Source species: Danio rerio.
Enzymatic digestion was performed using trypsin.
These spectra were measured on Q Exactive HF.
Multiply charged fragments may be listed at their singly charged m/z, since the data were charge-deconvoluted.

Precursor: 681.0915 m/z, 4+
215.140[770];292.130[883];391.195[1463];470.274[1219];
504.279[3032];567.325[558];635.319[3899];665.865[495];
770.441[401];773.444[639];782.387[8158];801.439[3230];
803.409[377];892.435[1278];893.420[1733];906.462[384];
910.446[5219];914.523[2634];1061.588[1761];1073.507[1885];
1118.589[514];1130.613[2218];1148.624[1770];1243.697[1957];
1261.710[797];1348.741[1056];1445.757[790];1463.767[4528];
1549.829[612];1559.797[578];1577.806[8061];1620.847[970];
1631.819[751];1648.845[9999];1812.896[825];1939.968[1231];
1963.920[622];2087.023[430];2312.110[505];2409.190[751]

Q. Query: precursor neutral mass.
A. From (m/z − 1.00728) × 4 we get 2720.337 Da.

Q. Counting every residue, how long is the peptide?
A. A total of 23 residues.

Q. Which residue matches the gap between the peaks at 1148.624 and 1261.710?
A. The match is leucine or isoleucine (L/I): gap 113.086, residue mass 113.084.

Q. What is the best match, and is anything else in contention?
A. RIEAPPHIFSISDNAYQFMLTDR, very strong, 99%

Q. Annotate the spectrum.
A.
ion	m/z
b15	1648.845
y6	782.387
b14	1577.806
y7	910.446
b13	1463.767
y5	635.319
b7	801.439
y4	504.279
b8	914.523
b10-H2O	1130.613
b11-H2O	1243.697
y8	1073.507
b10	1148.624
b9	1061.588
y7-NH3	893.420
y3	391.195
y7-H2O	892.435
b17	1939.968
b4	470.274
b12	1348.741
a15	1620.847
internal YQ	292.130
b11	1261.710
b13-H2O	1445.757
internal LT	215.140
b15-NH3	1631.819
a7	773.444
b14-H2O	1559.797
b5	567.325
b12-H2O 2+	665.865
b18	2087.023
b16 2+	906.462

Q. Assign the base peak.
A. m/z 1648.845 is assigned as b15, that is, the first 15 residues (RIEAPPHIFSISDNA), charge 1+.

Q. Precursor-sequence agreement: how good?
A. That is an error of -0.4 ppm, since the calculated m/z is 681.0918.